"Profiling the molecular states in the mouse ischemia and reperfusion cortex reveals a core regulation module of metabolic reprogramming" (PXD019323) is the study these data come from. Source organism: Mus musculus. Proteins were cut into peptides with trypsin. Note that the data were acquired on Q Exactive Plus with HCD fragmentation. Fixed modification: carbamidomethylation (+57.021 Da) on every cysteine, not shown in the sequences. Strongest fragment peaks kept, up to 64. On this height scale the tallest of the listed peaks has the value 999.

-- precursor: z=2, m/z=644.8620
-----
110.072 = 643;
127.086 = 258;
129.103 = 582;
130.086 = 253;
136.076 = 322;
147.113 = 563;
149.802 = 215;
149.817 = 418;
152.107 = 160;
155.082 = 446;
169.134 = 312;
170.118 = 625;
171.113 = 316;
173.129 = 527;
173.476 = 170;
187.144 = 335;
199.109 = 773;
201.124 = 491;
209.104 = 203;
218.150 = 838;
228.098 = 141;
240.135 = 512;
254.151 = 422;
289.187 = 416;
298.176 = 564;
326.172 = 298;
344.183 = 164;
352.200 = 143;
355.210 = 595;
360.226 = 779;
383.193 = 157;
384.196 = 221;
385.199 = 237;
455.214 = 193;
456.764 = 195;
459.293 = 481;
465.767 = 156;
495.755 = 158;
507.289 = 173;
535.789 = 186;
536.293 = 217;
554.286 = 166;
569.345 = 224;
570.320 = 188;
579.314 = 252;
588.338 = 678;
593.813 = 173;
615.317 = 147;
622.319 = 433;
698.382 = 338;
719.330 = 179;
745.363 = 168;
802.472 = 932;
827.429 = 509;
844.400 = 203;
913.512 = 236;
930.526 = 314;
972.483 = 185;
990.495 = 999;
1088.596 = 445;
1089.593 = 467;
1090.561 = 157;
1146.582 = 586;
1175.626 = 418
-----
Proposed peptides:
1. ISGTQK[+86.0368]EVAAAK	90%
Mods: hydroxyisobutyrylation on K6
Chemical formula: C55H97N15O20
Matched intensity: 42%
Species: Mus musculus
Labelled peaks: y1-H2O (129.103), y1-NH3 (130.086), y1 (147.113), a2 (173.129), b2 (201.124), y2 (218.150), b3-H2O (240.135), y3 (289.187), y4 (360.226), y8-H2O²⁺ (456.764), y5 (459.293), y8²⁺ (465.767), y9-H2O²⁺ (507.289), b10²⁺ (536.293), y6-H2O (570.320), y11-H2O²⁺ (579.314), y6 (588.338), y7 (802.472), y8 (930.526), y10 (1088.596), y10+i (1089.593), y11 (1175.626)